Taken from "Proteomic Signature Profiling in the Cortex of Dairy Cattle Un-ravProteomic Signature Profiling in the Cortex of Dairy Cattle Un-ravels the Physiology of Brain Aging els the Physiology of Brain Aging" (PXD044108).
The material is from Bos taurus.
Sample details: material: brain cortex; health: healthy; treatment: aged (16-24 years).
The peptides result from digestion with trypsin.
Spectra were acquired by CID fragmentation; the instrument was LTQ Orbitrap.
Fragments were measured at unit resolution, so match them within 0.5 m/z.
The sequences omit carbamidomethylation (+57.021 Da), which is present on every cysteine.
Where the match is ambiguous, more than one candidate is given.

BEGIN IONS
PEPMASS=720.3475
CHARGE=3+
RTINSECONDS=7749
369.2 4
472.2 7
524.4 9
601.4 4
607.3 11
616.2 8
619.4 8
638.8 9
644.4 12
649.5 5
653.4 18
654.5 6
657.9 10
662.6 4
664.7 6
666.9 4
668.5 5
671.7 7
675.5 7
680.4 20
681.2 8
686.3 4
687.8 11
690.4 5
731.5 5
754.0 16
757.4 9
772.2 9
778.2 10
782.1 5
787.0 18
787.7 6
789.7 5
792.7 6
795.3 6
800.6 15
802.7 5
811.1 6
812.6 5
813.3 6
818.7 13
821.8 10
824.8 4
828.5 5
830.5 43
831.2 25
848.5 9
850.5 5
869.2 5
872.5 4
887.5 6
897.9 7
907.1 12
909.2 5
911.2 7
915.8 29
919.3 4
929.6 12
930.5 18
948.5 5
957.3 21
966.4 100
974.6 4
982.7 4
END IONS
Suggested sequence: DITGLSEETRQEFETTFR (near certain, 99%)
Chemical formula: C92H143N25O35 | Precursor mass error: +1.3 ppm | Intensity explained: 48% | Taxon: Bos taurus | Observed mass: 2158.021 Da
Identified fragments:
- 524.4: y4
- 653.4: y5
- 800.6: y6
- 929.6: y7
- 657.9: y10^2
- 787.0: y12^2
- 830.5: y13^2
- 915.8: y15^2
- 966.4: y16^2
- 680.4: b12^2
- 754.0: b13^2
- 818.7: b14^2
- 869.2: b15^2
- 778.2: y12-18^2
- 654.5: y5 13C